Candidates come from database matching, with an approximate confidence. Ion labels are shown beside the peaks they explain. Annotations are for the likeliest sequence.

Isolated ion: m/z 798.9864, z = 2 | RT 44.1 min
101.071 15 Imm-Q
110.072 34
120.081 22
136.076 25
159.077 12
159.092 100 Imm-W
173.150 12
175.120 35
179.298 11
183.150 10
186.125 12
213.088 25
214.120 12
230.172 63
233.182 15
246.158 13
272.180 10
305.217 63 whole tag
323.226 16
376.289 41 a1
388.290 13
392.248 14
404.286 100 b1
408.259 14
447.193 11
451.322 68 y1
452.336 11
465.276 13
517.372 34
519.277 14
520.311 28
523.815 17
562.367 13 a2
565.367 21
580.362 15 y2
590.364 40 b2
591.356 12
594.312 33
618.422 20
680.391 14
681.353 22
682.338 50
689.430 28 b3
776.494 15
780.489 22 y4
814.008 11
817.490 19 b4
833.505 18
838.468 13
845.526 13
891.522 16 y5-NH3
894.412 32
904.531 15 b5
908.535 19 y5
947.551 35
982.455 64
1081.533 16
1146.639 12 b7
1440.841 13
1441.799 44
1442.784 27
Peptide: (tmtpro)-VWVQSLEK(tmtpro) [99%]
PTMs: a TMTpro tag on the N-terminus and a TMTpro tag on K8 | Calculated mass: 1595.9532 Da | Precursor error: +3.1 ppm | Intensity explained: 38% | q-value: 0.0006 | Organism: Mus musculus

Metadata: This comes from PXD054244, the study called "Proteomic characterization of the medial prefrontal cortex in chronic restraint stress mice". Sampled organism(s): Mus musculus. Experimental condition: material: medial prefrontal cortex. Proteins were proteolysed with trypsin. The spectra were recorded on Orbitrap Fusion Lumos.